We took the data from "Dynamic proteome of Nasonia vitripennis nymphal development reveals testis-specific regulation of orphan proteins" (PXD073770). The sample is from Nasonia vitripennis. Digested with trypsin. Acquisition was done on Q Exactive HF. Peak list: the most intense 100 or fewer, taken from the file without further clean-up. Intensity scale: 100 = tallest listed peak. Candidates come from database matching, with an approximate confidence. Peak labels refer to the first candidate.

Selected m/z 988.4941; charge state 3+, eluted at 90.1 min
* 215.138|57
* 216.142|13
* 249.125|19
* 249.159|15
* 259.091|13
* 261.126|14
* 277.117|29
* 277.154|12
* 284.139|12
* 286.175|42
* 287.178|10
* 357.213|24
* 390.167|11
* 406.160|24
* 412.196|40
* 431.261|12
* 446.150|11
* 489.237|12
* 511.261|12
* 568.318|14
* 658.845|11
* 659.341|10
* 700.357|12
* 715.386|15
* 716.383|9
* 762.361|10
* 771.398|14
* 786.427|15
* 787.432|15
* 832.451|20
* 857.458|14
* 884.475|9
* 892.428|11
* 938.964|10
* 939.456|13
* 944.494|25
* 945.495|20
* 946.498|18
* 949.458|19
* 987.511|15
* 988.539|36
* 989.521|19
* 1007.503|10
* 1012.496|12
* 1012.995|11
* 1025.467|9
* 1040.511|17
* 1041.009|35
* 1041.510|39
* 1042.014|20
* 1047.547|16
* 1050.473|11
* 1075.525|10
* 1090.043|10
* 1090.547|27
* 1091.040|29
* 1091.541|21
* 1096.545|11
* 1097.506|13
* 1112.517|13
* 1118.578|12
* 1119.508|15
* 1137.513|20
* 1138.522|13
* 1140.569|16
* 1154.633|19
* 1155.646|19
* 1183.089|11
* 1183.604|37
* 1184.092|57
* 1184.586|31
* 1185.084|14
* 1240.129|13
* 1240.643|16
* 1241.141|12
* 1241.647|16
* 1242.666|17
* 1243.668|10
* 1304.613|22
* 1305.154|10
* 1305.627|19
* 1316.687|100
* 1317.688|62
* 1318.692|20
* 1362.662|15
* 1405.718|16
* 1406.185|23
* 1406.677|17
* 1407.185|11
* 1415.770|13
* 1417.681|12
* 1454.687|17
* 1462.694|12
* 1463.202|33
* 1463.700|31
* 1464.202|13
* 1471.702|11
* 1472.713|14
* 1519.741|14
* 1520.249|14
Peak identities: 261.126 b_2 | 390.167 b_3 | 489.237 b_4 | 658.845 y_11^2 | 700.357 y_5 | 771.398 y_6 | 884.475 y_7 | 1047.547 y_8 | 1050.473 b_9 | 1118.578 y_9 | 1119.508 b_10-18 | 1137.513 b_10 | 1138.522 b_10 M+1 | 1316.687 y_11 | 1317.688 y_11 M+1 | 1318.692 y_11 M+2 | 1415.770 y_12
Assignment: M[Oxidation]LEVFDGELSPWQVPTAYLAYNLYK
Probability: 99%
Formula: C140H203N29O40S
Monoisotopic mass: 2962.4463 Da
Explained intensity: 19%
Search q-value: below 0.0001
Species: Nasonia vitripennis
Stretches of unproven order: M1-L2, F5-L9, P11-Q13, P15-T16, Y21-K25